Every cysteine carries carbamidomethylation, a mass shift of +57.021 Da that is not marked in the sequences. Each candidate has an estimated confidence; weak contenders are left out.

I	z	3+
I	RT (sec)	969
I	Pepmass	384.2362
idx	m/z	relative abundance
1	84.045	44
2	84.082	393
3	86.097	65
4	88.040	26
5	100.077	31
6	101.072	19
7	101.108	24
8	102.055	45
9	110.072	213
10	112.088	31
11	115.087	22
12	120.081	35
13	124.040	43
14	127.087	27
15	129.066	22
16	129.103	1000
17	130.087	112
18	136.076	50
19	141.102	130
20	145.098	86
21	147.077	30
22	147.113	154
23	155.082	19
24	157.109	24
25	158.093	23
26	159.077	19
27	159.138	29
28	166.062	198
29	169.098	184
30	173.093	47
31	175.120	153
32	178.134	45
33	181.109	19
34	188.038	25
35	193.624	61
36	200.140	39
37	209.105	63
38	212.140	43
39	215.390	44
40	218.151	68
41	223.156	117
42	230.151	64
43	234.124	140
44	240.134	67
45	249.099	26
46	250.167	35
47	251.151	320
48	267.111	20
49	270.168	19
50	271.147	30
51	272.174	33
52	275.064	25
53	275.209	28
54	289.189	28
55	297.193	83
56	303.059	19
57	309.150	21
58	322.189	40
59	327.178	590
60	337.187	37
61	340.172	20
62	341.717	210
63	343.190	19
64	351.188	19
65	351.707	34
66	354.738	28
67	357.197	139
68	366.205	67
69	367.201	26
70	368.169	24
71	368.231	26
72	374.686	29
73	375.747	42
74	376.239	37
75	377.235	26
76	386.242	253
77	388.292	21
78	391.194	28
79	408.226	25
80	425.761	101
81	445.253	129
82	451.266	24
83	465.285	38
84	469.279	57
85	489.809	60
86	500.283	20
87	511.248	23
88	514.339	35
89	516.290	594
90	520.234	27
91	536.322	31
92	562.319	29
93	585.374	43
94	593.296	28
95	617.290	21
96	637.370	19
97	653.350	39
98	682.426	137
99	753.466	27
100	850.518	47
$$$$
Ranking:
1. ATKPAPAKPAAK: 0.99
Explained intensity: 42% | Protein match: Uncharacterized protein (Esi_0283_0013, D8LK88) | Residues: 515-526 | Organism: Ectocarpus siliculosus | Neutral mass: 1149.687 Da | Peptide ends: one end was not made by the enzyme
Matched peaks:
84.08  Imm-K-NH3
101.11  Imm-K
129.10  y1-H2O+
130.09  y1-NH3+
145.10  y3++
147.11  y1+
155.08  b2-H2O+
173.09  b2+
193.62  y4++
200.14  y2-H2O+
218.15  y2+
240.13  int(APA)
289.19  y3+
297.19  int(KPA)
337.19  int(PAPA)
341.72  y7++
368.23  y4-H2O+
377.24  y8++
386.24  y4+
425.76  y9++
451.27  b5-H2O+
465.29  int(PAPAK)
469.28  b5+
489.81  y10++
514.34  y5+
536.32  int(PAKPAA)
585.37  y6+
637.37  b7+
682.43  y7+
753.47  y8+
850.52  y9+

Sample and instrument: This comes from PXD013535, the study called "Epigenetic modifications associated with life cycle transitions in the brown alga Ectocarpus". Sample organism: Ectocarpus siliculosus. Recorded for this sample: strain: Ec32; material: histones from isolated nuclei; extract: acid-extracted histones, SDS-PAGE gel band, protease digest. The peptides result from digestion with trypsin. Mass spectrometer: Q Exactive HF-X. Fragmentation method: HCD.